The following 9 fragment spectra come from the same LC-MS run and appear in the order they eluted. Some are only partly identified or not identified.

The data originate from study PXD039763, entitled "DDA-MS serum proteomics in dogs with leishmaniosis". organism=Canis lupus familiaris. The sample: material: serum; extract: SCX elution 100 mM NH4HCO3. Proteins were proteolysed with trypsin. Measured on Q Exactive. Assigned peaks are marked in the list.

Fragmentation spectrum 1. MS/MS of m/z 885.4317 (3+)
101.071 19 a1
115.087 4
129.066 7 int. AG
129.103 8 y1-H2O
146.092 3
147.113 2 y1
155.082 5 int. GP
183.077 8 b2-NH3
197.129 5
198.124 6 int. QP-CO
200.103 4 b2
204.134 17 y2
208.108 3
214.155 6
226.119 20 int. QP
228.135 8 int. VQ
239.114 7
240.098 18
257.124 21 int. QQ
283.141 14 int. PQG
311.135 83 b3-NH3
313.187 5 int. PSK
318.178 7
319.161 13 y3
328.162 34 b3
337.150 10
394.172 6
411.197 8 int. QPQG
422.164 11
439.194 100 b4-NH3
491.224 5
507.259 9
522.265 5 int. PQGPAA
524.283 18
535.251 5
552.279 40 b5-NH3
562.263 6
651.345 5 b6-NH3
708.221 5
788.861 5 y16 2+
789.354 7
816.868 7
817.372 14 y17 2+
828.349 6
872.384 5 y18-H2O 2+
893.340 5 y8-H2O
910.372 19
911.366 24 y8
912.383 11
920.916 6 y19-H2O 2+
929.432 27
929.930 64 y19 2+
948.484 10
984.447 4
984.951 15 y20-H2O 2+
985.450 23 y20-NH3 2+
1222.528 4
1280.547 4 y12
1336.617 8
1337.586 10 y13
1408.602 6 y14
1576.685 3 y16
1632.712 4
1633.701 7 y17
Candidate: QAQQIVQPQGPAAGGPSKPGC[+57.0215]YDN[+0.9840]GK, 0.85; else anything else, 0.15
Explained intensity: 73%
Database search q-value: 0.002
Order not shown by the fragments: Q1-A2, Q4-Q7, P8-Q9, P11-A12, G15-K18, P19-D23

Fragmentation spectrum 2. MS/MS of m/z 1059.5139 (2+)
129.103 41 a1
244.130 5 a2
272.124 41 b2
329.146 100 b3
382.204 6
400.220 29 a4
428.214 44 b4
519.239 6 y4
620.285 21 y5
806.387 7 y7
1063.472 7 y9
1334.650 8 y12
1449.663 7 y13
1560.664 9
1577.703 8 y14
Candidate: [+57.0215]-VDGVIQDTGIQESVTEQDK, 0.70; else anything else, 0.30

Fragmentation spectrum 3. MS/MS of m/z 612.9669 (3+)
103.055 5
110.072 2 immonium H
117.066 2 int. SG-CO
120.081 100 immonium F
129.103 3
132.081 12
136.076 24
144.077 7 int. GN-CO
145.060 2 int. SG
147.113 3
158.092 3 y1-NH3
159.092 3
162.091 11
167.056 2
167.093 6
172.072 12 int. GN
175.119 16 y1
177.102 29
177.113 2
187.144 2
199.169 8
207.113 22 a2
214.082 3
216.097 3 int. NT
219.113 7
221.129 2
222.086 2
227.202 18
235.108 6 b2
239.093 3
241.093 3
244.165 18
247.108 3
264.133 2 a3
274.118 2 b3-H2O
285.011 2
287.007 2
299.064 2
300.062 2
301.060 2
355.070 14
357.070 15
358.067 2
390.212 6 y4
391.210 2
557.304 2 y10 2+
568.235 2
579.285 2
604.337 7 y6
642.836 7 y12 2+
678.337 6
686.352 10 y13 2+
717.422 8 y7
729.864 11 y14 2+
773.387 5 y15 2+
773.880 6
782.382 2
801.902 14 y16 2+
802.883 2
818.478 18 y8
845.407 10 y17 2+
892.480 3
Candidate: FSGSSSGNTH[+57.0215]TLTISGAR, 0.75; else anything else, 0.25

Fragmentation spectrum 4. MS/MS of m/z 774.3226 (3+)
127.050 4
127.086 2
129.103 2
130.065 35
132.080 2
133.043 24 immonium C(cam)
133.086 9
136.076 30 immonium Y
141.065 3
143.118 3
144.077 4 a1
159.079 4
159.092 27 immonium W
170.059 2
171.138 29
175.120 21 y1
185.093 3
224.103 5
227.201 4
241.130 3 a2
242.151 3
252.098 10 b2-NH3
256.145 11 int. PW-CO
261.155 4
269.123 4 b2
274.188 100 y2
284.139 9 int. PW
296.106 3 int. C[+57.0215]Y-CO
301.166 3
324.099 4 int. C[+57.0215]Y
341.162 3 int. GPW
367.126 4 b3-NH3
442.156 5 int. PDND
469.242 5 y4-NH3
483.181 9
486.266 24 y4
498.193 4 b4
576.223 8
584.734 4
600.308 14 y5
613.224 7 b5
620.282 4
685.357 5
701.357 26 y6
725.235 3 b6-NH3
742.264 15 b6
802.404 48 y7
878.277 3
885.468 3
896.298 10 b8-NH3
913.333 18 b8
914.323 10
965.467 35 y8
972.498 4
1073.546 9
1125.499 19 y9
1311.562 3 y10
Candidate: [+57.0215]-NPDNDENGPWC[+57.0215]YTTNPDVR, 0.55; else anything else, 0.45

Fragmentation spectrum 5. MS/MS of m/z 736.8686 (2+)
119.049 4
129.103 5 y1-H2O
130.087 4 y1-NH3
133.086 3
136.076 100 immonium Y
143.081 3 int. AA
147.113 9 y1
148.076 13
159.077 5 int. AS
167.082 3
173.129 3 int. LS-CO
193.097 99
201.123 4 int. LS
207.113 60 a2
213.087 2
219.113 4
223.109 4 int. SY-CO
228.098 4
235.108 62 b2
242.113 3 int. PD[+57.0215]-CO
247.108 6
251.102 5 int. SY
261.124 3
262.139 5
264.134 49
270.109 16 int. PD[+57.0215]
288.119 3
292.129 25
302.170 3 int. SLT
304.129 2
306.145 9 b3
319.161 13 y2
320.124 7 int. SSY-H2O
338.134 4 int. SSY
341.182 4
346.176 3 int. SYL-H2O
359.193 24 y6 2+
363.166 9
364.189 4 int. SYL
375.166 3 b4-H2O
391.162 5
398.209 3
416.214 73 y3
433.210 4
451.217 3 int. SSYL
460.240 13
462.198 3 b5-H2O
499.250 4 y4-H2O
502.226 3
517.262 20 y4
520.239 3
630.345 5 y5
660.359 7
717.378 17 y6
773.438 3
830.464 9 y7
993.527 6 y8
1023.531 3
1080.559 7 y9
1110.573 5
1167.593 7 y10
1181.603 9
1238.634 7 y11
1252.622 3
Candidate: YAASSYLSLTPD[+57.0215]K, 0.70; else anything else, 0.30

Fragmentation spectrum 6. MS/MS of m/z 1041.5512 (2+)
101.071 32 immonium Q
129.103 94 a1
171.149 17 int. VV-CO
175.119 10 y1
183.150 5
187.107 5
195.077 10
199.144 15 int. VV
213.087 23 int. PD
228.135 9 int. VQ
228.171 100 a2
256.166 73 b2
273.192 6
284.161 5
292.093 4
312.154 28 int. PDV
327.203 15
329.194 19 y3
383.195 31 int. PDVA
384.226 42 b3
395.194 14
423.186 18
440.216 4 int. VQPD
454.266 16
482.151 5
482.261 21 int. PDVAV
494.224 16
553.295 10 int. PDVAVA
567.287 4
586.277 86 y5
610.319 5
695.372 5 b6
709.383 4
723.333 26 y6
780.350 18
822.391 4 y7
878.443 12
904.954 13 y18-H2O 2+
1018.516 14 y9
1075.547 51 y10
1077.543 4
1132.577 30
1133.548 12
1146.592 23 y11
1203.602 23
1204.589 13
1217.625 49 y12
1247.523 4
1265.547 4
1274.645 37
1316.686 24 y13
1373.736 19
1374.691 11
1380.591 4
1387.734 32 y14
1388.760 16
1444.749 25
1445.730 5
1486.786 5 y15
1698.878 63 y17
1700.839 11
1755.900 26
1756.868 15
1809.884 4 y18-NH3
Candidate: [+57.0215]-VVQPDVAVAAGPVVHPC[+57.0215]PGR, 0.40; else VVQPD[+57.0215]VAVAAGPVVHPC[+57.0215]PGR, 0.25; else anything else, 0.35

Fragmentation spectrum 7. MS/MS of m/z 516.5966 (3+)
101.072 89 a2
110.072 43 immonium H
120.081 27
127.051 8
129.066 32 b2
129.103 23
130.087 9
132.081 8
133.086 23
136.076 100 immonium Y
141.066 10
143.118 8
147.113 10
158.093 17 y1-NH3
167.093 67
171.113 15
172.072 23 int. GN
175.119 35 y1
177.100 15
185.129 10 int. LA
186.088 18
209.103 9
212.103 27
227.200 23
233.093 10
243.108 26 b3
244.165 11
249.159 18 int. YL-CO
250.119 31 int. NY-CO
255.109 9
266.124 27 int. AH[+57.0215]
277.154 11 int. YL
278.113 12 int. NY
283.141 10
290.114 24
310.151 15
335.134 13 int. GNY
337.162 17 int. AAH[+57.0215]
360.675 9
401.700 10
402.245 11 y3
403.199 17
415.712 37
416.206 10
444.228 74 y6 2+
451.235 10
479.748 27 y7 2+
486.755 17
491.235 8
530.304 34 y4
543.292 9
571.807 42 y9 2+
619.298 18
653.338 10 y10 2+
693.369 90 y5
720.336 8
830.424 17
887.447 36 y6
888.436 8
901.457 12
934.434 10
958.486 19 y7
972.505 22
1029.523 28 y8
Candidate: AGNYLAAH[+57.0215]YQNLR, 0.75; else anything else, 0.25

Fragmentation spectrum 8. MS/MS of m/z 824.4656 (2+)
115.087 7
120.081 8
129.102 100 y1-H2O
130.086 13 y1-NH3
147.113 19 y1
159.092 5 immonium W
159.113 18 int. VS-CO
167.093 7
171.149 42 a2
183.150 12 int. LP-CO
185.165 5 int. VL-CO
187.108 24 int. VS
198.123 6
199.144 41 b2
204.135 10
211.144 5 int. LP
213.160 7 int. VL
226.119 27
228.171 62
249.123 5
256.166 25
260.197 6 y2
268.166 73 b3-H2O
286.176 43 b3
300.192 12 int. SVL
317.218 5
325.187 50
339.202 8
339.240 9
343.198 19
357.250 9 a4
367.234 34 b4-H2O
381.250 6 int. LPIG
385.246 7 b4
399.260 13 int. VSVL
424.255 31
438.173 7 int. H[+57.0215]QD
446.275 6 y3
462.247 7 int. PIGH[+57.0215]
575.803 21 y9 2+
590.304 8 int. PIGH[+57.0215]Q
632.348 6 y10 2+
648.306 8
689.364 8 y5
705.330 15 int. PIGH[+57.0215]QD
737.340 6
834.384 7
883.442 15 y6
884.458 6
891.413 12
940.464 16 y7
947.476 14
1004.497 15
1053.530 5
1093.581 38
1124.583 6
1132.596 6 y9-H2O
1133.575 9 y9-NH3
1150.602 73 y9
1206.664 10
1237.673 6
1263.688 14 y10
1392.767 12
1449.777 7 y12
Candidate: VVSVLPIGH[+57.0215]QDWLK, 0.85; else anything else, 0.15
Explained intensity: 63%
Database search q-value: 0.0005
Order not shown by the fragments: P6-I7, Q10-D11

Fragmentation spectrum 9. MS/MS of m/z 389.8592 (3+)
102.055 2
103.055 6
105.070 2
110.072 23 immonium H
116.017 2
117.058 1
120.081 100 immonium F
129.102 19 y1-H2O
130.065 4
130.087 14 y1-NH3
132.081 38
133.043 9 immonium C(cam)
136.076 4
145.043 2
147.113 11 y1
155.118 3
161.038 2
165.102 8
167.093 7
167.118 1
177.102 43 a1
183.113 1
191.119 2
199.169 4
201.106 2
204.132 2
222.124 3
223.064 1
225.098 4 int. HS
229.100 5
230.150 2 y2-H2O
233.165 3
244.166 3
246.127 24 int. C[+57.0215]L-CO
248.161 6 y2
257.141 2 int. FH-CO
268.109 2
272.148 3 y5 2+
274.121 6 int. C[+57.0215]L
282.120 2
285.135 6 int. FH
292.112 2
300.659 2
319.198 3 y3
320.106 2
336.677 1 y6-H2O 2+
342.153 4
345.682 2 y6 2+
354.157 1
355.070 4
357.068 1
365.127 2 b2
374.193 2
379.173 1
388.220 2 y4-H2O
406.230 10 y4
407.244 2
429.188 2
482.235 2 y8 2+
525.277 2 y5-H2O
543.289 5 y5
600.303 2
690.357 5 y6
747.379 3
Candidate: [+57.0215]-FC[+57.0215]LFHSATK, 0.90
Explained intensity: 69%
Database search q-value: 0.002
Order not shown by the fragments: none